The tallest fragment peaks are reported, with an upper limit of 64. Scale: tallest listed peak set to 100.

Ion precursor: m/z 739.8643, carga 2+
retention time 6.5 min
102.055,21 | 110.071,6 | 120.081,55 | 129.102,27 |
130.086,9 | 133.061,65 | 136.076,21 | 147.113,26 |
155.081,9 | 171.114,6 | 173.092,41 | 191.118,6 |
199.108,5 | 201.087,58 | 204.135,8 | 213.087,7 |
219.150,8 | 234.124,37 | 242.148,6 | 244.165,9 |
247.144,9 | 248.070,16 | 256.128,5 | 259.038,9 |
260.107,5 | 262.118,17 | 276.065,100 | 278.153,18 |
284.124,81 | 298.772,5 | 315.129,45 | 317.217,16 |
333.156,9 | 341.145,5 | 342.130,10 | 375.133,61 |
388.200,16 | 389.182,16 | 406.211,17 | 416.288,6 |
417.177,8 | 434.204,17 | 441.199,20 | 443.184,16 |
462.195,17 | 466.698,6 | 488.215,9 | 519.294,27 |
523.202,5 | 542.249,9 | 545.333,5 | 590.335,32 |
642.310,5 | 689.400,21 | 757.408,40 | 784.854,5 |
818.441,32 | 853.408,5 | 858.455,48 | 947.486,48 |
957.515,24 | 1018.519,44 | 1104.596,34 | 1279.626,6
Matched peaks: 147.113 = y1 +K | 204.135 = y2 +G | 317.217 = y3 +L | 416.288 = y4 +V | 545.333 = y5 +E | 757.408 = y7 +PD | 858.455 = y8 +T | 957.515 = y9 +V | 1104.596 = y10 +F | 276.065 = b2 +DC(+57.02) | 375.133 = b3 +V | 129.102 = y1-H2O | 130.086 = y1-NH3 | 248.070 = a2 | 342.130 = int. PDE | 441.199 = int. PDEV | 102.055 = Imm-E | 120.081 = Imm-F
Best match: DC(+57.02)VFVTPDEVLGK
Estimated confidence: 99%
Modified residues: carbamidomethylation on C2; Elemental formula: C65H103N15O22S; Precursor mass error: +1.2 ppm; Matched intensity: 38%; Order not shown by the fragments: D1-C2, P7-D8

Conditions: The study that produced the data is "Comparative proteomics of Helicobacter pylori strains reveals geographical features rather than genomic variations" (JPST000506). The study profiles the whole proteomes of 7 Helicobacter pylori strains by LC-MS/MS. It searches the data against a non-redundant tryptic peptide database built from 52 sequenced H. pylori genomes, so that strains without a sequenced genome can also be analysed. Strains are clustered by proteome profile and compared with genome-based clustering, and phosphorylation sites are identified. Experimental condition: organism: Helicobacter pylori. The digest was prepared with trypsin.